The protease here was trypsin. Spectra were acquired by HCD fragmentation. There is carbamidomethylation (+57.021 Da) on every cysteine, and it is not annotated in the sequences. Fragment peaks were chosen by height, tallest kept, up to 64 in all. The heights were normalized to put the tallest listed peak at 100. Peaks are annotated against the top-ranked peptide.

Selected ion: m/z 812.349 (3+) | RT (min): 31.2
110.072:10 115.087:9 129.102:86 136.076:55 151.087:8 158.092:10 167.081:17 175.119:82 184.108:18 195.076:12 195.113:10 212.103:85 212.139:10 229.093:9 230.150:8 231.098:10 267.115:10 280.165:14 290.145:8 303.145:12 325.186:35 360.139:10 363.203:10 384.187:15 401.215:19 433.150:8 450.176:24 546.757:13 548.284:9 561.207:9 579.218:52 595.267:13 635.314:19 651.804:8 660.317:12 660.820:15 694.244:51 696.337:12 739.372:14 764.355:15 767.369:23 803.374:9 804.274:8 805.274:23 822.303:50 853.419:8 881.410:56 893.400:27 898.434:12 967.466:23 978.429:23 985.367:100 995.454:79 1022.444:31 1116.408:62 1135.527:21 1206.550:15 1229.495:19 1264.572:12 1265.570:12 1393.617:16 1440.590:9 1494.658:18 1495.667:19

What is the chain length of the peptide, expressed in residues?
Residues: 20.

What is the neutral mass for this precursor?
2434.025 Da, obtained as 3 × (m/z − 1.00728).

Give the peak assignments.
* 175.119 = y1 +R
* 290.145 = y2 +D
* 450.176 = y3 +C
* 579.218 = y4 +E
* 694.244 = y5 +D
* 822.303 = y6 +Q
* 985.367 = y7 +Y
* 1116.408 = y8 +M
* 1229.495 = y9 +L
* 1440.590 = y11 +PN
* 696.337 = b6
* 767.369 = b7 +A
* 384.187 = b7^2
* 881.410 = b8 +N
* 995.454 = b9 +N
* 546.757 = b10^2 +P
* 1206.550 = b11 +N
* 660.317 = b12^2 +L
* 158.092 = y1-17
* 433.150 = y3-17
* 561.207 = y4-18
* 805.274 = y6-17
* 303.145 = b2-17
* 978.429 = b9-17
* 595.267 = b11-17^2
* 651.804 = b12-17^2
* 739.372 = a7
* 853.419 = a8
* 184.108 = int NP-28
* 212.103 = int NP
* 229.093 = int NN
* 325.186 = int PNL
* 136.076 = imm(Y)
* 660.820 = b12^2 M+1

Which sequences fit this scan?
YRTTSSANNPNLMYQDECDR
P(correct): 99%
Could also be: none close

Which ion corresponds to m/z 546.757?
m/z 546.757: b10^2, the first 10 residues (YRTTSSANNP), charge 2+.

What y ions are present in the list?
y1, y2, y3, y4, y5, y6, y7, y8, y9 and y11.

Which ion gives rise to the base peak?
The ion y7 gives the peak at m/z 985.367; it corresponds to the last 7 residues (YQDECDR), charge 1+.

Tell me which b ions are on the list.
b6, b7, b8, b9, b10, b11 and b12.